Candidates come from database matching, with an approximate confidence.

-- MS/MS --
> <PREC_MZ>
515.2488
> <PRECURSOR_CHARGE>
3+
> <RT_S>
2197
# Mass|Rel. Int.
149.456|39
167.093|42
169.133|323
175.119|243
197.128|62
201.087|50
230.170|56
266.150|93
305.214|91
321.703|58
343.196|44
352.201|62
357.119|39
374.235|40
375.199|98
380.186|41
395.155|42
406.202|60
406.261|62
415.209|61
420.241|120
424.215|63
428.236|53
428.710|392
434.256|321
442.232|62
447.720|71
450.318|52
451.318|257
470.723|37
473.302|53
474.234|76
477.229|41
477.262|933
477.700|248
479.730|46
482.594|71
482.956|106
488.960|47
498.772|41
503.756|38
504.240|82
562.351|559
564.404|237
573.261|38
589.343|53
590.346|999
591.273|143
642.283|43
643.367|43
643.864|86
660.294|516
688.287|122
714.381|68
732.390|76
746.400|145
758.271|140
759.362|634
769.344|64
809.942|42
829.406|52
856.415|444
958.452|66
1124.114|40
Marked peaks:
- y1, 175.119
- y3, 375.199
- y4, 504.240
- y5, 591.273
- y6, 758.271
- y8(2+), 477.700
- b1, 420.241
- b2, 477.262
- b3, 590.346
- y5-H2O, 573.261
- y6-H3PO4, 660.294
- y7-H3PO4, 759.362
- y7-H3PO4(2+), 380.186
- y8-H3PO4, 856.415
- y8-H3PO4(2+), 428.710
- a3, 562.351
- parent-H3PO4(3+), 482.594
- int. PV-CO, 169.133
- int. PV, 197.128
- int. EA, 201.087
- tag ion, 305.214
Best match: (tmtpro)-DGIPVS(ph)SEAER
Conf.: firm, 98%
Molecular formula: C55[13C]7H104N15[15N]2O26P
Error: -0.4 ppm
Share of listed intensity explained: 66%
Taxon: Homo sapiens
Precursor neutral mass: 1542.725 Da
Stretches of unproven order: P4-V5, A9-E10

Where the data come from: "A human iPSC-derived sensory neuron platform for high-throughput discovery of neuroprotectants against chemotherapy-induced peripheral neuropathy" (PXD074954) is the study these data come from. The origin of the sample is Homo sapiens. Conditions of this sample: run type: fraction series; extract: Fe-NTA phosphopeptide enrichment; fraction: 17. Digestion: trypsin. Precursors were fragmented using HCD; instrument: Orbitrap Ascend.